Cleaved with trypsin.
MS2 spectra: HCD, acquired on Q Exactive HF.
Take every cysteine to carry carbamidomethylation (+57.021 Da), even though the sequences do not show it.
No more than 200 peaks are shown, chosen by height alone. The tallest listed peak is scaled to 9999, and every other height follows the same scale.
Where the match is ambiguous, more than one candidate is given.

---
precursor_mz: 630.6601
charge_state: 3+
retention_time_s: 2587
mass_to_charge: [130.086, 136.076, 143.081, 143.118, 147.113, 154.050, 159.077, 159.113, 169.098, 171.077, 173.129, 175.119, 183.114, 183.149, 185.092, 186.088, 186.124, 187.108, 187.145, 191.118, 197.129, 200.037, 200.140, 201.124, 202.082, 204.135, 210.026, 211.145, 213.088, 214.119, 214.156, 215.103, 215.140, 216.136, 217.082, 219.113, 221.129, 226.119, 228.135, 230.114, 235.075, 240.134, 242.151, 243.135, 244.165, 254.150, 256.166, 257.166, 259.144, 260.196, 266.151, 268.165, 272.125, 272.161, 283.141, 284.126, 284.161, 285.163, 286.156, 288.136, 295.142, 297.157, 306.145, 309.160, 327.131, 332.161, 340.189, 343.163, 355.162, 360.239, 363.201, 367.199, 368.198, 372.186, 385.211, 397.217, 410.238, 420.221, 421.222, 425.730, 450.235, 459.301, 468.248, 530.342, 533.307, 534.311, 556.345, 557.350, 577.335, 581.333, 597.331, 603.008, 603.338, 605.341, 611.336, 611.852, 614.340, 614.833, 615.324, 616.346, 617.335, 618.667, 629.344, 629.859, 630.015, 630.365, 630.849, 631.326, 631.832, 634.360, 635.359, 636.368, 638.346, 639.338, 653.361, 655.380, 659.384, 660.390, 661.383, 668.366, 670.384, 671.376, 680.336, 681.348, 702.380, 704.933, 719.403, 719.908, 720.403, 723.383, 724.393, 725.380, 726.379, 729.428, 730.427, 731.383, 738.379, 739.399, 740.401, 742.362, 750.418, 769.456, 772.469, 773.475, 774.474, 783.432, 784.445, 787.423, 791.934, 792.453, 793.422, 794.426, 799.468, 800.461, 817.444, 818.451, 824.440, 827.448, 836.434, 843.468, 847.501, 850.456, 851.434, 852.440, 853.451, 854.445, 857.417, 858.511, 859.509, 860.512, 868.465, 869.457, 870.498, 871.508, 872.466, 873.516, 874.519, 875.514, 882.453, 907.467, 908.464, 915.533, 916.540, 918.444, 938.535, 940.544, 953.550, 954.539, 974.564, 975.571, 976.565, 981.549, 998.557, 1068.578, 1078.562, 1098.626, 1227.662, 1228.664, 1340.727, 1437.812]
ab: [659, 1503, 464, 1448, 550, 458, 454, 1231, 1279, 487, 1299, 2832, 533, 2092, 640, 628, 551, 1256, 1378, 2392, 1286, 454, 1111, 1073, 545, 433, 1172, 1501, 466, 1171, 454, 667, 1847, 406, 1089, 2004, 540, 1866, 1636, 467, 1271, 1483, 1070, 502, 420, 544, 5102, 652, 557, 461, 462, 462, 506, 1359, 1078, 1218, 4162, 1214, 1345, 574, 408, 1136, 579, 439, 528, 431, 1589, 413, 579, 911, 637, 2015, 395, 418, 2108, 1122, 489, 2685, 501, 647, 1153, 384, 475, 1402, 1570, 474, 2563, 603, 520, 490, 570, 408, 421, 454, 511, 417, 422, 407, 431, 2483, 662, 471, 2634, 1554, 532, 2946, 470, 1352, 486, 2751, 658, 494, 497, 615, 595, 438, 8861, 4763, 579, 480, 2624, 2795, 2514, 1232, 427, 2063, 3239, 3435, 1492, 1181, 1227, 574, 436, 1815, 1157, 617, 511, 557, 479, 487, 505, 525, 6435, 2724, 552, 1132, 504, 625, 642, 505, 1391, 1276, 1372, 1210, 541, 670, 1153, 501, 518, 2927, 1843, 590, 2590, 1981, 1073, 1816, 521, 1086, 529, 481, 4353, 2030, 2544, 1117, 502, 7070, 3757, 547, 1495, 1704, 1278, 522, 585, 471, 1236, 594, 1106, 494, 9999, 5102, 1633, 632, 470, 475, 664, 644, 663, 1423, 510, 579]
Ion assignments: 147.113: y(1) +K, 260.196: y(2) +L, 556.345: y(5) +PQA, 671.376: y(6) +D, 799.468: y(7) +K, 870.498: y(8) +A, 1098.626: y(10) +EV, 1227.662: y(11) +E, 614.340: y(11) 2+, 1437.812: y(13) +PI, 719.403: y(13) 2+, 836.434: y(15) 2+ +SM[+15.9949], 219.113: b(2) +FA, 306.145: b(3) +S, 130.086: y(1)-NH3, 653.361: y(6)-H2O, 288.136: b(3)-H2O, 191.118: a(2), 557.350: y(5) 13C, 719.908: y(13) 2+ 13C, 720.403: y(13) 2+ 13C2, 871.508: y(8) 13C
Plausible peptides:
1) FASM[+15.9949]PIEEVAKDPQALK, good, 90%
Mods: oxidation on M4; Molecular formula: C84H136N20O27S; Bonds covered: 11 of 16; Order taken from the database: F1-A2, P5-I6, E8-V9, P13-A15